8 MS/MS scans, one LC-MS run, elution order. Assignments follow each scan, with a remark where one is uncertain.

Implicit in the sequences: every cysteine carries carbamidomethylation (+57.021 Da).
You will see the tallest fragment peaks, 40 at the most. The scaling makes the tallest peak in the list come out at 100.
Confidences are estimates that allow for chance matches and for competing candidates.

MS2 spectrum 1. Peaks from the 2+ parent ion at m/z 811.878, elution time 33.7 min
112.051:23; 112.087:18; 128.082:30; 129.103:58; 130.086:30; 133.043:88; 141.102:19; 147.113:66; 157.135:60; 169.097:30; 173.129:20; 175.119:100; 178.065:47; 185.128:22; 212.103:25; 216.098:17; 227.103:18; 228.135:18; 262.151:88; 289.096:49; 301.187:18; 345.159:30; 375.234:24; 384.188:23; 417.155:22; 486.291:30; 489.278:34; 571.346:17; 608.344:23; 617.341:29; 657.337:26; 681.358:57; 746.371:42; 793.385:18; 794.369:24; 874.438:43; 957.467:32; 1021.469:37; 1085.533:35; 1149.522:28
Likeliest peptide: AICQQM[Oxidation]QEQNISR at M+1, probability 99%
Annotated peaks: {"immonium R-NH3": 112.087, "immonium C(cam)": 133.043, "a2": 157.135, "y1": 175.119, "b2": 185.128, "y2": 262.151, "b3": 345.159, "y3": 375.234, "CQQ internal": 417.155, "y4": 489.278, "y5": 617.341, "y7": 874.438, "y8": 1021.469, "y9-CH4SO": 1085.533, "y9": 1149.522}

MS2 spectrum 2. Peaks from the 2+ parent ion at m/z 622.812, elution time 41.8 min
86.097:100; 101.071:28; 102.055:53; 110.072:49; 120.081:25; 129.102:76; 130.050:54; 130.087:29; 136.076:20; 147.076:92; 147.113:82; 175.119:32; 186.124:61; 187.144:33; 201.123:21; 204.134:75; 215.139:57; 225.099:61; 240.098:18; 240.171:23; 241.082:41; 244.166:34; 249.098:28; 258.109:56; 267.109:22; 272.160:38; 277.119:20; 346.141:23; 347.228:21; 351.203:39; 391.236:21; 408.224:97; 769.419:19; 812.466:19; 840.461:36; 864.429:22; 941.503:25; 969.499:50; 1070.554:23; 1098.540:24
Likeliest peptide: LERELAGAEEQ, probability 80%
Annotated peaks: {"immonium L/I": 86.097, "immonium Q": 101.071, "immonium E": 102.055, "y1-NH3": 130.050, "y1": 147.076, "a2": 215.139, "y2-H2O": 258.109, "b7": 769.419, "a8": 812.466, "b8": 840.461, "a9": 941.503, "b9": 969.499, "b10": 1098.540}

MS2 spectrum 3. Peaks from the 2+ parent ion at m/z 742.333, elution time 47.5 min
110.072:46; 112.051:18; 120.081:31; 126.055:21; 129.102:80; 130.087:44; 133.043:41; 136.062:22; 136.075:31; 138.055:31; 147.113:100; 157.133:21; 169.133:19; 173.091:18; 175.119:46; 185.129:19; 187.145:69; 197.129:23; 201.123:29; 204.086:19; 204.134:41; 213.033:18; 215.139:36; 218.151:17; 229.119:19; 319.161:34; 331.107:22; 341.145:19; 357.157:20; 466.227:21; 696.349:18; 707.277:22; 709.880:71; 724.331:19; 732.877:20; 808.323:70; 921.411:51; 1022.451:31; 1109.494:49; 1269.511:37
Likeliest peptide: LTCSTITN[Deamidated]EQCR, probability 70%; or LTCSTITNEQ[Deamidated]CR, probability 25%
Too few site-determining ions to place the modification firmly.
Annotated peaks (first sequence): {"immonium C(cam)": 133.043, "y1": 175.119, "a2": 187.145, "b2-H2O": 197.129, "b2": 215.139, "b3-H2O": 357.157, "y5": 707.277, "y6": 808.323, "y7": 921.411, "y8": 1022.451, "y9": 1109.494, "y10": 1269.511}

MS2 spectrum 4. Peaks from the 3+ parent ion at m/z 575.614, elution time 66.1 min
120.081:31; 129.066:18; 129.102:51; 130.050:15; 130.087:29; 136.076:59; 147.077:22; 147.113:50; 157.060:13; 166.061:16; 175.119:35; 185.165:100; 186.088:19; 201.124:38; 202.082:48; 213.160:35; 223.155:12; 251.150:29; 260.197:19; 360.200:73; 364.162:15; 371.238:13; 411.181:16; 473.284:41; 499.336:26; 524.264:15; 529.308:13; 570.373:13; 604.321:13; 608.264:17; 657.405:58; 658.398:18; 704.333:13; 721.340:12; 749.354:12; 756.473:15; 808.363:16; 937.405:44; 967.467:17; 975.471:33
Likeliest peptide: SNAPEHIP[Oxidation]GSNMIGAGR at M+1, probability 80%
Annotated peaks: {"y1": 175.119, "GAG internal": 186.088, "b2": 202.082, "y4": 360.200, "PEH internal": 364.162, "y5": 473.284, "y6": 604.321, "b7": 749.354, "y10": 975.471}

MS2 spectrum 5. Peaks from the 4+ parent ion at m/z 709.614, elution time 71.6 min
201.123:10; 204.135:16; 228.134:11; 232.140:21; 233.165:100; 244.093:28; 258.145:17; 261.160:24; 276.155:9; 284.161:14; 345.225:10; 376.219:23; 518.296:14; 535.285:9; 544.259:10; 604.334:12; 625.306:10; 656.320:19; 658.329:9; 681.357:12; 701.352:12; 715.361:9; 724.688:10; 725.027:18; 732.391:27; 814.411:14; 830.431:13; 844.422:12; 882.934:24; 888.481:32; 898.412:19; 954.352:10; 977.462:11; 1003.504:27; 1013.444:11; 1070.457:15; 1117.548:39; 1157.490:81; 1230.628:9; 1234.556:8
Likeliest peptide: SRLTAEADANRLEAEHHAQAVSSLEK at M+2, probability 60%
Annotated peaks: {"y2-H2O": 258.145, "y2": 276.155, "y10++": 535.285, "b18+++": 658.329, "b20+++": 724.688, "b20+++ iso1": 725.027, "b15++": 814.411, "b8": 844.422, "b16++": 882.934, "b9-NH3": 898.412}

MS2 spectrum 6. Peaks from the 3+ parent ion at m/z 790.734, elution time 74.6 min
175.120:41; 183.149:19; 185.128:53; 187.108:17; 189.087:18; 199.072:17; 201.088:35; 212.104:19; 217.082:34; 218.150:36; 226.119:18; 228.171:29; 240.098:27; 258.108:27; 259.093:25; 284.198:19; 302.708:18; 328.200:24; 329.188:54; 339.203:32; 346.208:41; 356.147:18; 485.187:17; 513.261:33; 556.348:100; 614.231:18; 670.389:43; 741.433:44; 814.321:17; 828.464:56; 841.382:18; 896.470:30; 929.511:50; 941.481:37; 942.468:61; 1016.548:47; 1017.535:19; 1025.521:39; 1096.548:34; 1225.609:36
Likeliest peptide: LAVKPEEEEAEQSTSANPIQAK at M+1, probability 98%
Annotated peaks: {"b2": 185.128, "ST internal": 189.087, "EA internal": 201.088, "NP internal": 212.104, "y2": 218.150, "VK internal": 228.171, "EQ-H2O internal": 240.098, "EQ internal": 258.108, "EE internal": 259.093, "b3": 284.198, "y3-H2O": 328.200, "y3-NH3": 329.188, "PIQ internal": 339.203, "y3": 346.208, "PEE internal": 356.147, "PEEE internal": 485.187, "b9++": 513.261, "y5": 556.348, "PEEEE internal": 614.231, "y6": 670.389, "y7": 741.433, "y8": 828.464, "b8": 896.470, "y9": 929.511, "y10": 1016.548, "b9": 1025.521, "b10": 1096.548, "b11": 1225.609}

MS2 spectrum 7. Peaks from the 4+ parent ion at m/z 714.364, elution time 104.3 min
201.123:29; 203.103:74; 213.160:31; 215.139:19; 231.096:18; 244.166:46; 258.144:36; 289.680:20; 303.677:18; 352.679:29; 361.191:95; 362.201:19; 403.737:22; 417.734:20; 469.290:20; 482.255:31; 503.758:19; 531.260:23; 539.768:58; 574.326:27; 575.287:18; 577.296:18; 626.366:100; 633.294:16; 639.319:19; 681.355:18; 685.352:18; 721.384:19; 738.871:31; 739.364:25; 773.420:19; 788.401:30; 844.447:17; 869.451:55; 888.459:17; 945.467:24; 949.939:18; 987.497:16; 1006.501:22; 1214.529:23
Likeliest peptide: QRLAHDLEDAQVDADRANSIASSLEK at M+2, probability 90%
Annotated peaks: {"SI internal": 201.123, "y2-H2O": 258.144, "b5++": 303.677, "b6-NH3++": 352.679, "b6++": 361.191, "b7++": 417.734, "b4": 469.290, "b8++": 482.255, "b9-NH3++": 531.260, "b9++": 539.768, "b10++": 575.287, "b11++": 639.319, "y13++": 681.355, "y14++": 738.871, "y15++": 788.401, "y18++": 945.467}

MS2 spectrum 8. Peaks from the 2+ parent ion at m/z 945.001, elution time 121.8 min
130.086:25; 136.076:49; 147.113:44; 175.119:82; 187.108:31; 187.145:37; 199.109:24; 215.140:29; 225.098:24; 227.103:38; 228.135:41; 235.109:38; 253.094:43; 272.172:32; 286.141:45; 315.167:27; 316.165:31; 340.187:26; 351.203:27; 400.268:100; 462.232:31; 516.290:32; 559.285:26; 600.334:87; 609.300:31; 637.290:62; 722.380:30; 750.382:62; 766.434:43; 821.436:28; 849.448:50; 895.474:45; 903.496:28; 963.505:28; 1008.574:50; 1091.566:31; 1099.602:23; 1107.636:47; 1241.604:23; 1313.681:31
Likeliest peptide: FSVQLDVSHFKPENLK at M+1, probability 80%
Annotated peaks: {"y1-NH3": 130.086, "y1": 147.113, "b2": 235.109, "b3-H2O": 316.165, "b4": 462.232, "y5": 600.334, "y9": 1099.602, "y11": 1313.681}

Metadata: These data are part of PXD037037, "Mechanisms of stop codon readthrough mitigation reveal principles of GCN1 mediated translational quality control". The study covers Caenorhabditis elegans and Homo sapiens. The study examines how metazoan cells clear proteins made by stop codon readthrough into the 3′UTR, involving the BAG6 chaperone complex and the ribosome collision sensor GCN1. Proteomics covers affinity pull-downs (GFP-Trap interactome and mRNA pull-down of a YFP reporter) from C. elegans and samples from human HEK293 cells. Proteolysis was carried out with trypsin. Data were collected with HCD fragmentation on Q Exactive HF.